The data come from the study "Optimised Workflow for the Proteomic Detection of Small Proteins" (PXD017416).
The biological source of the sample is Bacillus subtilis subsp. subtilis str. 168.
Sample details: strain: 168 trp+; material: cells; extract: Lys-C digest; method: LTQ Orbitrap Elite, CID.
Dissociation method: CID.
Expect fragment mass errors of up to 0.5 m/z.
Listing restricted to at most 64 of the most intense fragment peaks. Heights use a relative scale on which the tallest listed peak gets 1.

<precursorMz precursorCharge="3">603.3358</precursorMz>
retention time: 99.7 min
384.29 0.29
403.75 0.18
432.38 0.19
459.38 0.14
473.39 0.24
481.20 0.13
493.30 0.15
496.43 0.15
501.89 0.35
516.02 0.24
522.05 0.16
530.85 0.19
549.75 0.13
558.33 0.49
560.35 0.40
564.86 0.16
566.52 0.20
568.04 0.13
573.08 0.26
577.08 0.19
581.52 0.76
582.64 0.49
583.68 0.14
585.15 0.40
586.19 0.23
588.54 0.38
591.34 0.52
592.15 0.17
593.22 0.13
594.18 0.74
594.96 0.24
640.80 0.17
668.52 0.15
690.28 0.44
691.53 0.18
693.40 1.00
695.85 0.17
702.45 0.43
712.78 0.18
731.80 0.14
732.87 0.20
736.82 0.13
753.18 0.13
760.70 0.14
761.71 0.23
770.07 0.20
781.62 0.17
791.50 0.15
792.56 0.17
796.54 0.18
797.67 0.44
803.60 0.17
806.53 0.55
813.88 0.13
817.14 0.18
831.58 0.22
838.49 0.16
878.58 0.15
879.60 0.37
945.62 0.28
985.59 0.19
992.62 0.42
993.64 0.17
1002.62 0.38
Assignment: [+57.0215]-VLNPIVIGNENEIQAK [leaning, 70%]
Measured neutral mass: 1806.986 Da
Fragment annotation:
384.29 0.29 (b3)
403.75 0.18 (unknown)
432.38 0.19 (b8++)
459.38 0.14 (y4)
473.39 0.24 (y8++)
481.20 0.13 (b4)
493.30 0.15 (unknown)
496.43 0.15 (unknown)
501.89 0.35 (y9++)
516.02 0.24 (unknown)
522.05 0.16 (unknown)
530.85 0.19 (unknown)
549.75 0.13 (unknown)
558.33 0.49 (y10++)
560.35 0.40 (unknown)
564.86 0.16 (unknown)
566.52 0.20 (unknown)
568.04 0.13 (unknown)
573.08 0.26 (unknown)
577.08 0.19 (unknown)
581.52 0.76 (unknown)
582.64 0.49 (unknown)
583.68 0.14 (unknown)
585.15 0.40 (unknown)
586.19 0.23 (unknown)
588.54 0.38 (y5)
591.34 0.52 (unknown)
592.15 0.17 (unknown)
593.22 0.13 (unknown)
594.18 0.74 (unknown)
594.96 0.24 (unknown)
640.80 0.17 (unknown)
668.52 0.15 (unknown)
690.28 0.44 (unknown)
691.53 0.18 (unknown)
693.40 1.00 (b6)
695.85 0.17 (unknown)
702.45 0.43 (y6)
712.78 0.18 (unknown)
731.80 0.14 (unknown)
732.87 0.20 (unknown)
736.82 0.13 (unknown)
753.18 0.13 (unknown)
760.70 0.14 (unknown)
761.71 0.23 (unknown)
770.07 0.20 (y14++)
781.62 0.17 (unknown)
791.50 0.15 (unknown)
792.56 0.17 (unknown)
796.54 0.18 (unknown)
797.67 0.44 (unknown)
803.60 0.17 (unknown)
806.53 0.55 (b7)
813.88 0.13 (unknown)
817.14 0.18 (unknown)
831.58 0.22 (y7 or b15++)
838.49 0.16 (unknown)
878.58 0.15 (unknown)
879.60 0.37 (unknown)
945.62 0.28 (y8)
985.59 0.19 (unknown)
992.62 0.42 (unknown)
993.64 0.17 (unknown)
1002.62 0.38 (y9)